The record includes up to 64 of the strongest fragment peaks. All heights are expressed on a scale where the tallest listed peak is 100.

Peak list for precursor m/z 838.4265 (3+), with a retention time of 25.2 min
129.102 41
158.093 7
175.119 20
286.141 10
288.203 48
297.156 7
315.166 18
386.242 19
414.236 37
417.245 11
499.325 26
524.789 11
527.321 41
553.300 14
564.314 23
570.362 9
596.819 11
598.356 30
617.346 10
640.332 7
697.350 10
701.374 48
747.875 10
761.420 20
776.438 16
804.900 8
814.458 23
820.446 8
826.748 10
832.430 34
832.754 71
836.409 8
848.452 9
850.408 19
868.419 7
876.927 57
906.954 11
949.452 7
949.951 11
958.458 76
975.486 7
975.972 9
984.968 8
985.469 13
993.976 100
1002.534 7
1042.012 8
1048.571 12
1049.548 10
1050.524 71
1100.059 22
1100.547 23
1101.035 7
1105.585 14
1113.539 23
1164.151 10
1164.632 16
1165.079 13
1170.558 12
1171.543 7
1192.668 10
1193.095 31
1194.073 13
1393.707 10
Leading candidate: KGEVIAYSGNTGGSSGPHLHFEIR, probability 0.99
PTMs: none | Elemental formula: C110H169N33O35 | Precursor error: +4.7 ppm | Matched intensity: 83% | Backbone bonds with an ion: 20 of 23 | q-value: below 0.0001 | Protein match: Peptidase M23 (Celly_0022, F0RFB5) | Species: Cellulophaga lytica
Peaks accounted for: 993.976 = y19++ | 958.458 = y18++ | 832.754 = precursor-NH3+++ | 1050.524 = y20++ | 876.927 = y17++ | 288.203 = y2+ | 701.374 = y5+ | 527.321 = b5+ | 414.236 = b4+ | 832.430 = precursor-H2O+++ | 1193.095 = y23++ | 598.356 = b6+ | 499.325 = a5+ | 564.314 = y4+ | 1113.539 = b22++ | 814.458 = y6+ | 1100.059 = y21++ | 175.119 = y1+ | 761.420 = b7+ | 386.242 = a4+ | 850.408 = b18++ | 315.166 = b3+ | 1105.585 = y9+ | 553.300 = y9++ | 985.469 = y19-NH3++ | 1048.571 = y8+ | 949.951 = y18-NH3++ | 524.789 = y8++ | 596.819 = y10++ | 417.245 = y3+ | 906.954 = b19++ | 697.350 = y13++ | 747.875 = y14++ | 1393.707 = y13+ | 286.141 = int(GEV) | 570.362 = a6+ | 848.452 = b8+ | 984.968 = y19-H2O++ | 1042.012 = y20-NH3++ | 804.900 = y15++ | 158.093 = y1-NH3+ | 975.486 = b20++ | 640.332 = y11++ | 868.419 = y17-NH3++ | 949.452 = y18-H2O++ | 297.156 = b3-H2O+

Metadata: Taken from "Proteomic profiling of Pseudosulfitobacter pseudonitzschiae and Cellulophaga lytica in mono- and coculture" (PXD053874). The study's record names Cellulophaga lytica and Pseudosulfitobacter pseudonitzschiae. Recorded for this sample: material: cells from agar colonies; medium: RMAR agar (1.2% agar). The peptides come from proteins digested with trypsin. MS/MS on Orbitrap Exploris 480, fragmentation by HCD.